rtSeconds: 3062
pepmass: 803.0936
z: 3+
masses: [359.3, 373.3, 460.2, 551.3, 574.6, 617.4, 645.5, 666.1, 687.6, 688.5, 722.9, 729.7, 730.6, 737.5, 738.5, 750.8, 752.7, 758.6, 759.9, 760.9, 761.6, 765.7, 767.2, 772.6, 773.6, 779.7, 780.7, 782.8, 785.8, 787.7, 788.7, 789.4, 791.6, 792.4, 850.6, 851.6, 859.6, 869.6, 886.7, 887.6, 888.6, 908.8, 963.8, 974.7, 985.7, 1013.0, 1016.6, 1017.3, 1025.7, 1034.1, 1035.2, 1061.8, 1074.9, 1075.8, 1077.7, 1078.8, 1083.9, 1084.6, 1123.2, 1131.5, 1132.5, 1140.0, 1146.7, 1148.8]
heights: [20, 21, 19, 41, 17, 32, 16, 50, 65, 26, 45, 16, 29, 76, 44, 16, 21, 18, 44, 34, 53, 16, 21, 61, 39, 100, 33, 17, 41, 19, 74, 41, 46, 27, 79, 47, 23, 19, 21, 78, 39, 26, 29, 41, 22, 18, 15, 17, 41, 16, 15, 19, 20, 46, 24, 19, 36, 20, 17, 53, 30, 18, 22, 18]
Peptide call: RSDQTVISPFQANLIADTFRK (near certain, 99%)
Chemical formula: C106H171N31O33 | Theoretical neutral mass: 2406.2656 Da | Explained intensity: 43% | Backbone bonds with an ion: 9 of 20 | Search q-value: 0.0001 | From protein: RNA-editing substrate-binding complex 8 protein HEAT repeats domain-containing protein (Tb10.6k15.0150, Q389W4) | Species: Trypanosoma brucei | Observed mass: 2406.259 Da | Residues the ladder does not order: R1-D3, Q4-V6, I7-S8, P9-Q11, A16-D17, T18-K21
Ions assigned: 551.3 = y4; 737.5 = y6 +AD; 850.6 = y7 +I; 963.8 = y8 +L; 1077.7 = y9 +N; 1148.8 = y10 +A; 359.3 = b3 +RSD; 687.6 = b6 +QTV; 887.6 = b8 +IS; 666.1 = b12^2; 722.9 = b13^2 +N; 779.7 = b14^2 +L; 869.6 = b8-18; 859.6 = a8; 574.6 = y15^3 or y10^2; 1131.5 = b20^2 or b10; 688.5 = b6 M+1; 738.5 = y6 M+1; 851.6 = y7 M+1; 888.6 = b8 M+1; 1078.8 = y9 M+1

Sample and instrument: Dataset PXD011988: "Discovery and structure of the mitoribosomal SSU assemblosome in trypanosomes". Organism: Trypanosoma brucei brucei TREU927. Experimental condition: strain: TREU927; material: affinity-purified mitoribosomal small subunit assembly intermediate. Digestion: trypsin. MS instrument: LTQ Orbitrap Elite. Fragment masses are of low resolution, good to about 0.5 m/z.